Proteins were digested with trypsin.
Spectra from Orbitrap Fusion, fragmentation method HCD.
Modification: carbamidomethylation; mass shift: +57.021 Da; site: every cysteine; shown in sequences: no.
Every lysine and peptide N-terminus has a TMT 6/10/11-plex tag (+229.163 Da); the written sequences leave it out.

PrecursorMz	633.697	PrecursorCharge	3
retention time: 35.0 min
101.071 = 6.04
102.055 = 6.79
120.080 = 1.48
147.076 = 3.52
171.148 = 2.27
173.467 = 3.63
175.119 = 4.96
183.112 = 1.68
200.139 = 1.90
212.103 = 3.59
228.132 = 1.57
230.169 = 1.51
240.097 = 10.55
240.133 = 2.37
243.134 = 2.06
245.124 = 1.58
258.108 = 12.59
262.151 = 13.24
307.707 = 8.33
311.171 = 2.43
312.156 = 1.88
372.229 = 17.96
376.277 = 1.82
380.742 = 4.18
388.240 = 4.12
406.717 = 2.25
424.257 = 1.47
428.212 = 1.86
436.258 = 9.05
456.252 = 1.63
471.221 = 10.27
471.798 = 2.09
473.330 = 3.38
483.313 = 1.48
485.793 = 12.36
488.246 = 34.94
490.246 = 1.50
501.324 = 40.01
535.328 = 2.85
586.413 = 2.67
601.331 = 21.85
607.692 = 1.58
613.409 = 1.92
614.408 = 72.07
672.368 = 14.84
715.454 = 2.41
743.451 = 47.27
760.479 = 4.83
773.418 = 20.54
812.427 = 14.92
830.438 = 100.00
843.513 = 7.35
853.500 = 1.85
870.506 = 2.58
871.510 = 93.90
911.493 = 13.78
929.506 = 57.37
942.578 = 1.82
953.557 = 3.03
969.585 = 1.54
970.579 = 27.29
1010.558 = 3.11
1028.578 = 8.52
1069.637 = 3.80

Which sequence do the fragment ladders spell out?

Taking the precursor at m/z 633.697 with its charge of 3+, we get a neutral mass of 1898.069 Da.

Series: y; read from: C-terminus; start: water plus a proton (19.018):
y1 175.119: +156.101 = R
y2 262.151: +87.032 = S
y4 488.246: +226.095 = a gap that could be E + P
y5 601.331: +113.085 = L/I
y6 672.368: +71.037 = A
y7 773.418: +101.050 = T
y8 830.438: +57.020 = G
y9 929.506: +99.068 = V
y10 1028.578: +99.072 = V
Subtracting the last y ion from MH+: 870.50 = a gap, left open

For the b series, read from the N-terminus and start from a proton (1.007):
b2 388.240: +387.233 = a gap that could be A + S, or G + T, after taking off the terminal +229.16
b3 501.324: +113.084 = L/I
b4 614.408: +113.084 = L/I
b5 743.451: +129.043 = E
b6 871.510: +128.059 = Q
b7 970.579: +99.069 = V
b8 1069.637: +99.058 = V

That gives (387.233 Da)LLEQVVGTAL(226.095 Da)SR; these steps do not settle the rest. I and L are not distinguished.

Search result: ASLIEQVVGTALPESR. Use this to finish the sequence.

(tmt)-AS weighs 387.232, for the gap of 387.233.
PE weighs 226.095, for the gap of 226.095.
The whole peptide comes to 1898.068 Da, against 1898.069 measured.

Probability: 99%
Assigned peaks: 175.119 -> y1, 262.151 -> y2, 488.246 -> y4, 601.331 -> y5, 672.368 -> y6, 773.418 -> y7, 830.438 -> y8, 929.506 -> y9, 1028.578 -> y10, 388.240 -> b2, 501.324 -> b3, 614.408 -> b4, 743.451 -> b5, 871.510 -> b6, 970.579 -> b7, 1069.637 -> b8, 245.124 -> y2-17, 471.221 -> y4-17, 812.427 -> y8-18, 406.717 -> y8-18^2, 911.493 -> y9-18, 456.252 -> y9-18^2, 1010.558 -> y10-18, 483.313 -> b3-18, 853.500 -> b6-18, 953.557 -> b7-17, 473.330 -> a3, 586.413 -> a4, 715.454 -> a5, 843.513 -> a6, 942.578 -> a7, 240.097 -> internal-EQ-18, 243.134 -> internal-IE, 258.108 -> internal-EQ, 101.071 -> immonium Q, 102.055 -> immonium E, 230.169 -> whole tag